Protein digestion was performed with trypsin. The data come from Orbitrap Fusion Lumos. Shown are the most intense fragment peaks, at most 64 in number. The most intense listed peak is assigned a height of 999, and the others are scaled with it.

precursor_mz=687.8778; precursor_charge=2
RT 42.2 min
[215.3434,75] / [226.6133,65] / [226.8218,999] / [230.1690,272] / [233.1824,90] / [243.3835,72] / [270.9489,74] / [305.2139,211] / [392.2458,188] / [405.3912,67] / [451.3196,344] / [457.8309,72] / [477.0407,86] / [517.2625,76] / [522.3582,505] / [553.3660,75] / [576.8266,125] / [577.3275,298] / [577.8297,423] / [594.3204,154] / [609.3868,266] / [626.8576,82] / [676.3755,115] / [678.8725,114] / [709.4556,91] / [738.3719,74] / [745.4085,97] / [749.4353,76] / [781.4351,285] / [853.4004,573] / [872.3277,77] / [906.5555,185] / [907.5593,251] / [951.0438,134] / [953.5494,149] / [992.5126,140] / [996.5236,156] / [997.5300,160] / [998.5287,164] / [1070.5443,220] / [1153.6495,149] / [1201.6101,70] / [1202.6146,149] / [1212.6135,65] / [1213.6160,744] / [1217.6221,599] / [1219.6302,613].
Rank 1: [TMTpro]-SW[Oxidation]GSDAK[TMTpro], 90%
Mods: a TMTpro tag on the N-terminus, oxidation on W2 and a TMTpro tag on K7 | Calculated mass: 1373.7436 Da | Precursor error: -1.9 ppm | Precursor neutral mass: 1373.741 Da
Fragment ions: b5+ at 853.4004 | y2+ at 522.3582 | y1+ at 451.3196 | y5+ at 781.4351 | whole tag at 305.2139 | b1+ at 392.2458 | b2+ at 594.3204 | precursor-H2O++ at 678.8725 | b4+ at 738.3719